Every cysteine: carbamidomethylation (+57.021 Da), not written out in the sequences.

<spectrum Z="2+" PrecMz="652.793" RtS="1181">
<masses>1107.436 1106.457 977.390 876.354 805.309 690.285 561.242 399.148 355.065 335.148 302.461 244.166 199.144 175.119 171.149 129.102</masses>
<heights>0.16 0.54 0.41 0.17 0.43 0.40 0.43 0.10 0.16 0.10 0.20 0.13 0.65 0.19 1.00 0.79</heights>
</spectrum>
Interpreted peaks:
a2 171.149
y1 175.119
b2 199.144
y2 335.148
y4 561.242
y5 690.285
y6 805.309
y7 876.354
y8 977.390
y9 1106.457
Candidate peptides: {"VVETADEPECR": 0.99}
PTMs: only the fixed ones; Theoretical neutral mass: 1303.5714 Da; Protein's organism: Nasonia vitripennis; Order not shown by the fragments: P8-E9

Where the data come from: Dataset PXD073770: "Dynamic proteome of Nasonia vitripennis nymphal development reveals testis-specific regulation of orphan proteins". The sample analysed here came from Nasonia vitripennis. Digest: trypsin. The measurements were made on Q Exactive HF.